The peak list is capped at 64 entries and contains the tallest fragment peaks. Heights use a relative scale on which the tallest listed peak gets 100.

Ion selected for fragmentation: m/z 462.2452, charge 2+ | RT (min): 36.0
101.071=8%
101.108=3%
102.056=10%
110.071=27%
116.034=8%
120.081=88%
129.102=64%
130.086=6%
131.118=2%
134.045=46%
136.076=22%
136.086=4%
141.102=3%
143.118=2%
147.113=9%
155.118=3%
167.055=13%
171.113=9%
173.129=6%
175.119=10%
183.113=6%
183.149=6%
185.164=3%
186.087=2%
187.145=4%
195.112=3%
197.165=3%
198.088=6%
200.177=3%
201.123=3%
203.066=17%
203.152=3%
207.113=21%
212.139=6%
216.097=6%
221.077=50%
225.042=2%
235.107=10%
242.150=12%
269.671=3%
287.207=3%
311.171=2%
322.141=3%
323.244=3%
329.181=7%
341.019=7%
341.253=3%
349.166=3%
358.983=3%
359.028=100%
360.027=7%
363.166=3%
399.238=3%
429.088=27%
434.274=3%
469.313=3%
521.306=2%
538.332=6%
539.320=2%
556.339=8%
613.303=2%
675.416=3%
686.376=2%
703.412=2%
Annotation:
y1: 134.045
y2: 221.077
b3: 341.253
b4: 469.313
b5: 556.339
b6: 703.412
y1-H2O: 116.034
y2-H2O: 203.066
b3-H2O: 323.244
b5-H2O: 538.332
b5-NH3: 539.320
b5-H2O++: 269.671
a1: 101.108
a2: 200.177
a6: 675.416
internal-LQS-H2O: 311.171
internal-SFS: 322.141
internal-LQS: 329.181
internal-QSF: 363.166
imm. Q: 101.071
imm. F: 120.081
Possible sequences:
1. KVLQSFSD	98%
Mods: none | Theoretical neutral mass: 922.4760 Da | Peptide ends: one end was not made by the enzyme | Order not shown by the fragments: K1-L3

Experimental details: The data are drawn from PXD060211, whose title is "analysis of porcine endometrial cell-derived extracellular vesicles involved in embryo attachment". The sample material stems from Sus scrofa domesticus. EVs isolated from serum-free conditioned medium of primary endometrial cells; proteins separated by 12.5% SDS-PAGE, in-gel trypsin digestion; nano-RP C18 LC (100 min gradient) on Q Exactive Plus, DDA; emPAI quantification. The sample: strain: primary endometrial cells; material: extracellular vesicles from cell culture medium; medium: DMEM without fetal bovine serum. Cleavage enzyme: trypsin.